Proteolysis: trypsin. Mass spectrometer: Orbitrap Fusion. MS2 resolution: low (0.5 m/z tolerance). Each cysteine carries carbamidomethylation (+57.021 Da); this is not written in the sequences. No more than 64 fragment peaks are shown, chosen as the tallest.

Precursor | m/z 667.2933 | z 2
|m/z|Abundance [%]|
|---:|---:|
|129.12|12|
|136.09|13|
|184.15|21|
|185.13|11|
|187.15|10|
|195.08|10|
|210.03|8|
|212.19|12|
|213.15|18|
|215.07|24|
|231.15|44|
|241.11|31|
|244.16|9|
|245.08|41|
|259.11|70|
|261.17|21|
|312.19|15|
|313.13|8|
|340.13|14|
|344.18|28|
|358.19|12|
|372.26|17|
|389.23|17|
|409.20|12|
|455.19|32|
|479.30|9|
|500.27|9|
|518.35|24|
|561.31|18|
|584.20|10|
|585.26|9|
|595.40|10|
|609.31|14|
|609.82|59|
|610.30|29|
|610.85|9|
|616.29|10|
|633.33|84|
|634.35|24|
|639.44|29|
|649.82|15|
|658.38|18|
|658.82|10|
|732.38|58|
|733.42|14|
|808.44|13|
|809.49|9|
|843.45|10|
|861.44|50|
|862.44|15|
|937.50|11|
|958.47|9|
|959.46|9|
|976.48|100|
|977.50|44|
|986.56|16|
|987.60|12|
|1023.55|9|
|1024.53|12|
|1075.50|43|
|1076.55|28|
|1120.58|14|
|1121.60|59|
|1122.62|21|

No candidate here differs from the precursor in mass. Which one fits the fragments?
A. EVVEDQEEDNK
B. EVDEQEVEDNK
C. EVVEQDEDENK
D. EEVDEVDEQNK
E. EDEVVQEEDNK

Candidate D. Looking at matched b and y ions, we get 3 for A, 5 for B, 3 for C, 10 for D and 5 for E.

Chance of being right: 0.99
Assignments:
  129.12 y1-H2O+
  231.15 a2+
  241.11 b2-H2O+
  244.16 y2-NH3+
  259.11 b2+
  261.17 y2+
  340.13 b3-H2O+
  358.19 b3+
  372.26 y3-NH3+
  389.23 y3+
  455.19 b4-H2O+
  500.27 y4-H2O+
  518.35 y4+
  584.20 b5-H2O+
  616.29 y5-NH3+
  633.33 y5+
  634.35 y5+ isotope
  658.38 p-H2O++
  732.38 y6+
  733.42 y6+ isotope
  843.45 y7-H2O+
  861.44 y7+
  862.44 y7+ isotope
  958.47 y8-H2O+
  976.48 y8+
  977.50 y8+ isotope
  1075.50 y9+
  1076.55 y9+ isotope